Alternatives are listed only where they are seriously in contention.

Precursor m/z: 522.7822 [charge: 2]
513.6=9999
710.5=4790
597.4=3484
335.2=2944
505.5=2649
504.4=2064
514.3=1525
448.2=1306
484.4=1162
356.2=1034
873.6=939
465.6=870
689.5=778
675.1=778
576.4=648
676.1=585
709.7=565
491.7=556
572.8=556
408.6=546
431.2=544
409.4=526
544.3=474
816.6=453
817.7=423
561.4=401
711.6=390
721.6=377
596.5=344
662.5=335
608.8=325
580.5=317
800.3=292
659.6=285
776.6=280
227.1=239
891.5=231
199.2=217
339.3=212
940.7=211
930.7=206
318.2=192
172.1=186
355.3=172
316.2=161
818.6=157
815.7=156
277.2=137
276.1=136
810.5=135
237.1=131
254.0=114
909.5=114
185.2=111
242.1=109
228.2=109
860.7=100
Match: NGYILQSNK[Label:13C(6)15N(2)]
Confidence: 99%
Chemical formula: C39[13C]6H73N11[15N]2O15
Precursor mass error: +0.7 ppm
Matched intensity: 64%
Backbone bonds with an ion: 7 of 8
Protein match: Uncharacterized protein (NWMN_1739, A0A0H3KDJ8)
Protein's organism: Staphylococcus aureus
Neutral mass: 1043.550 Da
Peak assignments:
y3	356.2
y4	484.4
y5	597.4
y6	710.5
y7	873.6
y8	930.7
y8++	465.6
b3	335.2
b4	448.2
b5	561.4
b6	689.5
b7	776.6
y3-NH3	339.3
y5-NH3	580.5
b4-NH3	431.2
b5-NH3	544.3
parent-H2O++	513.6
y6 isotope	711.6

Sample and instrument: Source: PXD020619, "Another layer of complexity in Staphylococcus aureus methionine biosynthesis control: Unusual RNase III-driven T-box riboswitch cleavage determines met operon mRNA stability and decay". Species sampled: Staphylococcus aureus subsp. aureus str. Newman. The sample: strain: Newman; material: cells; medium: chemically defined medium without methionine; treatment: methionine addition after methionine deprivation; dose: 10 mM methionine. Proteins were subjected to digestion with trypsin. Fragments were measured at unit resolution, so match them within 0.5 m/z.